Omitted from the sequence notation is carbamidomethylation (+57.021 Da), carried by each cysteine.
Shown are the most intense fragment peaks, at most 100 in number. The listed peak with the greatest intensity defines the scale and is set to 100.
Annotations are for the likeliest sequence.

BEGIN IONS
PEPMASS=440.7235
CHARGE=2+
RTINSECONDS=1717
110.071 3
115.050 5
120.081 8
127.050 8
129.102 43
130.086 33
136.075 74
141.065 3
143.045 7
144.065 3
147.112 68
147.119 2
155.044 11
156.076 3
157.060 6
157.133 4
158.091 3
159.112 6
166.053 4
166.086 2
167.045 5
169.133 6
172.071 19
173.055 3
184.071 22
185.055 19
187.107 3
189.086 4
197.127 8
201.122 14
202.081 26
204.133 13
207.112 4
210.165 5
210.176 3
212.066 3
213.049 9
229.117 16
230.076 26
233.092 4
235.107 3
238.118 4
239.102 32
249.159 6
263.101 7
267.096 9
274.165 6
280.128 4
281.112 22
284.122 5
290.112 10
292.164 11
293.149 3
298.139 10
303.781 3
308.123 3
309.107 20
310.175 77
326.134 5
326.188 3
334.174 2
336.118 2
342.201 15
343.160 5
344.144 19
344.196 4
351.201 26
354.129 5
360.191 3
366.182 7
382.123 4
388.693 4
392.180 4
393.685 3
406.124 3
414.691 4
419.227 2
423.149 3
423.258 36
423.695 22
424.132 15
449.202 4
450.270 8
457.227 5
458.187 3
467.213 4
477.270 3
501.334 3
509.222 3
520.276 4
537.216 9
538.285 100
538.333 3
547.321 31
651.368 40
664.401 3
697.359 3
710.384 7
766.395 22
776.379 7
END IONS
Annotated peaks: 129.102 [y1-H2O+], 130.086 [y1-NH3+], 136.075 [imm(Y)], 147.112 [y1+], 201.122 [internal-DL-CO], 202.081 [a2+], 212.066 [b2-H2O+], 213.049 [b2-NH3+], 229.117 [internal-DL], 230.076 [b2+], 292.164 [y2-H2O+], 293.149 [y2-NH3+], 310.175 [y2+], 326.134 [b3-NH3+], 326.188 [y5++], 342.201 [internal-LDL], 343.160 [b3+], 344.144 [internal-DLD], 392.180 [internal-DLY], 423.258 [y3+], 457.227 [internal-DLDL], 458.187 [b4+], 520.276 [y4-H2O+], 538.285 [y4+], 651.368 [y5+], 766.395 [y6+]
Peptide matches:
- NDLDLYK, 99%
Modified residues: none | Elemental formula: C39H61N9O14 | Monoisotopic mass: 879.4338 Da | Share of listed intensity explained: 55% | Bonds covered: 6 of 6 | Neutral mass: 879.432 Da | Termini: one end was not made by the enzyme

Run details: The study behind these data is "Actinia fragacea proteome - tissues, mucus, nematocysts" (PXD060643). The sample comes from Actinia fragacea. Recorded for this sample: extract: SDT buffer protein extract, trypsin digest. The digesting enzyme was trypsin. MS instrument: Q Exactive HF | fragmentation: HCD.